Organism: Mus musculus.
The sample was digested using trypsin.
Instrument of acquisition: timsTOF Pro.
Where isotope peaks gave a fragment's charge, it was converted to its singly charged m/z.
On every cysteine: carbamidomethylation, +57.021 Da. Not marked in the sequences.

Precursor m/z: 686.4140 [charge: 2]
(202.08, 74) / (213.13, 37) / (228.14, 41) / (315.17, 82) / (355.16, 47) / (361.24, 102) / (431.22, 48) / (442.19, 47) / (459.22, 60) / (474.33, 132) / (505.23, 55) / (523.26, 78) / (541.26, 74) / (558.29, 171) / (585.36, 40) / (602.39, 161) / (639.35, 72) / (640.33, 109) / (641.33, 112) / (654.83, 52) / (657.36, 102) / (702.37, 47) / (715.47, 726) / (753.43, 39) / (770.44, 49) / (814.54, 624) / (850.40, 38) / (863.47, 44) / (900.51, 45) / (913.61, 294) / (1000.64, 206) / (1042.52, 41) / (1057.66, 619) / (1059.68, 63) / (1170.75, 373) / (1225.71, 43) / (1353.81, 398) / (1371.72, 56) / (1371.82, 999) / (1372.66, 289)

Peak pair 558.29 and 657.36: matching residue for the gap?
The residue matching the gap of 99.07 is valine (V), residue mass 99.07.

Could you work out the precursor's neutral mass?
1370.813 Da, calculated as (m/z − 1.00728) × 2.

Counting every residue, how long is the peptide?
Peptide length = 12 residues.

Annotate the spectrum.
b2 (202.08), b3 (315.17), b4-NH3 (355.16), y2 (361.24), a5 (431.22), b5-NH3 (442.19), b5 (459.22), y3 (474.33), b6-NH3 (541.26), b6 (558.29), y4-NH3 (585.36), y4 (602.39), b7-H2O (639.35), b7-NH3 (640.33), b7 (657.36), y5 (715.47), b8 (770.44), y6 (814.54), y7 (913.61), y8 (1000.64), y9 (1057.66), y10 (1170.75), b11 (1225.71), precursor (1371.82)

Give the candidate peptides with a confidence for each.
1. SNLGSVVLQLK(hib)K, 90%

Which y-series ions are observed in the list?
y2, y3, y4, y5, y6, y7, y8, y9 and y10.

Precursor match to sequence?
Against the calculated m/z of 686.4139, the error is +0.1 ppm.